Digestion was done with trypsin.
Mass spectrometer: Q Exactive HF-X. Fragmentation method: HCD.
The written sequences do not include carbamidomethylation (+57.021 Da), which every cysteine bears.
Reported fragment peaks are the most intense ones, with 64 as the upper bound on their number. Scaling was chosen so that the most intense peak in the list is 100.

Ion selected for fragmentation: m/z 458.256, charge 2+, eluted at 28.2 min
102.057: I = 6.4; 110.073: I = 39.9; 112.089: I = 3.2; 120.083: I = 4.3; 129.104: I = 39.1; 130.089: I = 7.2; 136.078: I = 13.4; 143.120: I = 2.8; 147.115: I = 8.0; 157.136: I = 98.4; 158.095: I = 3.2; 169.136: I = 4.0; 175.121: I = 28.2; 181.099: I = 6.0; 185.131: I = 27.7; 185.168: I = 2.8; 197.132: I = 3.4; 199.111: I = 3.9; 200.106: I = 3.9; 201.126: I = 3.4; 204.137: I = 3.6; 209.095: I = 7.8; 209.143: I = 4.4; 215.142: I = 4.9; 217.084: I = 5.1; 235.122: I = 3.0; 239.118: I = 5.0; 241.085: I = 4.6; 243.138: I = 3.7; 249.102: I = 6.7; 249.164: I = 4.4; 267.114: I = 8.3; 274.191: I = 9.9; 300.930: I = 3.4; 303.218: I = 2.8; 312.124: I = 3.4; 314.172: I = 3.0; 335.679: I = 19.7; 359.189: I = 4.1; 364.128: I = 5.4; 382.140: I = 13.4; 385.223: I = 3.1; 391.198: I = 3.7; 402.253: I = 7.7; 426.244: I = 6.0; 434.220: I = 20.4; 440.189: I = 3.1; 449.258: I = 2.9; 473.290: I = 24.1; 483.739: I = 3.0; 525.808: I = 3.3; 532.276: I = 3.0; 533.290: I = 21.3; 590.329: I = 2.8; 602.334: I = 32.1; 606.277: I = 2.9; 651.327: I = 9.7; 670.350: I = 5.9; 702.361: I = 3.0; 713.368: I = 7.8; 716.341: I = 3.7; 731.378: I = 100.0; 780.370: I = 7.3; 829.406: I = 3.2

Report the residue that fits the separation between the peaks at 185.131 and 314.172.
The step is 129.041; glutamate (E) has residue mass 129.043 and matches it.

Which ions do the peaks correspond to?
731.38  y6
157.14  a2
602.33  y5
175.12  y1
185.13  b2
473.29  y4
274.19  y2
713.37  y6-18
402.25  y3
102.06  imm. E
215.14  int(IE-28)
200.11  int(AQ)
243.14  int(IE)
158.10  y1-17
112.09  imm. R-17
385.22  y3-17
314.17  b3

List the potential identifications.
AIEEAQVR
Match probability: 99%
Could also be: n/a